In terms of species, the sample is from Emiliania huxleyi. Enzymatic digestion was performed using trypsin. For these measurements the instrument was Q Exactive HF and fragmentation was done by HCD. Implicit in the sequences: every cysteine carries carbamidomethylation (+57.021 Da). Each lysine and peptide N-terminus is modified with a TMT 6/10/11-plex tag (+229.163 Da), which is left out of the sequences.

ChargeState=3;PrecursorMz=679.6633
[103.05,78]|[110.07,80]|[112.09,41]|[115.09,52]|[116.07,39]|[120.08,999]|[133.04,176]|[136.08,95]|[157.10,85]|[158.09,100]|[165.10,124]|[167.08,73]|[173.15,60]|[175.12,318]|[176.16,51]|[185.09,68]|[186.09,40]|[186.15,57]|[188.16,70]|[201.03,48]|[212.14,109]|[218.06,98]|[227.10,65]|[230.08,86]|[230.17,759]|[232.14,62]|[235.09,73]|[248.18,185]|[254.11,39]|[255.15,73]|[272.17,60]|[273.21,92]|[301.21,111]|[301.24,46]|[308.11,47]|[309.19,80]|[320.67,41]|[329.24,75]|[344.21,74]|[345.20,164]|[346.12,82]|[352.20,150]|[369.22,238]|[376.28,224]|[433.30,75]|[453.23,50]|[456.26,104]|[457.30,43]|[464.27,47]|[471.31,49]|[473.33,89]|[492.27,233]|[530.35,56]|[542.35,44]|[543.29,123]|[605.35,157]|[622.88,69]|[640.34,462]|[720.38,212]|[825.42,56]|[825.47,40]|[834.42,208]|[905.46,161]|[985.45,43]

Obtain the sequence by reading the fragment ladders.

A neutral mass of 2035.968 Da follows from the precursor at m/z 679.6633 with charge 3+.

The y ions, taken from the C-terminus, build up from water plus a proton (19.018):
y1 175.12: +156.10 = R
y2 272.17: +97.05 = P
y3 369.22: +97.05 = P
y4 456.26: +87.04 = S
y5 543.29: +87.03 = S
y6 640.34: +97.05 = P
y8 825.42: +185.08 = possibly A + N, or G + Q (order not shown)
y9 985.45: +160.03 = C(+57.02)
From the last y ion up to MH+: 1051.53 = a stretch of undetermined residues

b ladder, starting at 1.007 for a proton, read from the N-terminus:
b1 345.20: +344.19 = D with the terminal +229.16
b2 492.27: +147.07 = F
b3 605.35: +113.08 = L/I
b4 720.38: +115.03 = D
b5 834.42: +114.04 = N
b6 905.46: +71.04 = A

Between the cleavages of b 905.46 and y 985.45, by the precursor mass: 147.07 = F

These singly charged ions give only part of the sequence: DFLDNAFC[185.08]PSSPPR. Leu and Ile weigh the same, so both are written L.

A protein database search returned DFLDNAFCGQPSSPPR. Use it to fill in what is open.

- GQ: calculated 185.080, observed 185.08
Whole peptide: calculated 2035.962 Da, measured 2035.968.

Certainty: very high
What each peak is:
175.12	y1
272.17	y2
369.22	y3
456.26	y4
543.29	y5
640.34	y6
320.67	y6(2+)
825.42	y8
985.45	y9
345.20	b1
492.27	b2
605.35	b3
720.38	b4
834.42	b5
905.46	b6
158.09	y1-17
255.15	y2-17
352.20	y3-17
464.27	a2
157.10	internal PS-28
167.08	internal PS-18
185.09	internal PS
186.09	internal NA
218.06	internal CG
230.08	internal DN
308.11	internal FC
346.12	internal CGQ
112.09	imm. R-17
120.08	imm. F
133.04	imm. C(cam)
230.17	cleaved tag